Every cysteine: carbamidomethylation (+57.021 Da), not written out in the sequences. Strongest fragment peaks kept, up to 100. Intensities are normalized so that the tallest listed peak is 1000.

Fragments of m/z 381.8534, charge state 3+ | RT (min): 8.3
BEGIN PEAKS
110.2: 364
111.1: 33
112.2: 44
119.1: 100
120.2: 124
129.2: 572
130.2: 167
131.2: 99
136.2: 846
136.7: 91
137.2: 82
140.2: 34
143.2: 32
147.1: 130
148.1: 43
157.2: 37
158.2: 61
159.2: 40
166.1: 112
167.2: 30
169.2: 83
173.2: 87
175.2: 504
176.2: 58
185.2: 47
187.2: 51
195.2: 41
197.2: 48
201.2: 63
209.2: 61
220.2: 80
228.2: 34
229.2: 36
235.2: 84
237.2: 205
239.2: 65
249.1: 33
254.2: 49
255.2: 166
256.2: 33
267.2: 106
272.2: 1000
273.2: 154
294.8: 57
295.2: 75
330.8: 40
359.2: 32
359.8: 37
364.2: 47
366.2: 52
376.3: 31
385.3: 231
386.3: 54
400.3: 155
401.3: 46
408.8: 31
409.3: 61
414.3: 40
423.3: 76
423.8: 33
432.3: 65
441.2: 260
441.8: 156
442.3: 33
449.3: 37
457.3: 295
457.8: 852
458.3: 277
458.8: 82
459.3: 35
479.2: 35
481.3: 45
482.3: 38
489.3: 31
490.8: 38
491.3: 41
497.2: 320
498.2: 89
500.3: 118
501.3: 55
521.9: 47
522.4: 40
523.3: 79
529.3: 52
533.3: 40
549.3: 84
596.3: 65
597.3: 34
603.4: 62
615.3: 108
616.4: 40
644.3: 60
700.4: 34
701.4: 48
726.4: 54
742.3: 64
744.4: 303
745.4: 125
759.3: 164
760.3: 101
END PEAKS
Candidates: {"YVHEDDLPR": "99%"}
Error: +2.4 ppm | Explained intensity: 42% | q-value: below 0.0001 | Protein match: Sulfite reductase (Ferredoxin) (Nmar_0679, A9A486) | Taxon: Nitrosopumilus maritimus | Measured neutral mass: 1142.538 Da
Peak annotations: 110.2 immonium H; 136.2 immonium Y; 136.7 y(2)++; 175.2 y(1); 235.2 a(2); 255.2 y(2)-NH3; 272.2 y(2); 385.3 y(3); 386.3 y(3) iso1; 400.3 b(3); 401.3 b(3) iso1; 441.2 y(7)++; 490.8 y(8)++; 500.3 y(4); 529.3 b(4); 615.3 y(5); 616.4 y(5) iso1; 644.3 b(5); 744.4 y(6); 745.4 y(6) iso1; 759.3 b(6); 760.3 b(6) iso1

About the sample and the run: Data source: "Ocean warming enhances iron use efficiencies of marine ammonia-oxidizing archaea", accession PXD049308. The sample material stems from Nitrosopumilus maritimus SCM1. Sample conditions: strain: SCM1; material: whole cells; medium: trace metal clean medium with 1 mM ammonia. The protein sample was treated with trypsin for digestion. The mass spectrometer used for acquisition was Orbitrap Fusion. The fragment scans are low resolution (about ±0.5 m/z).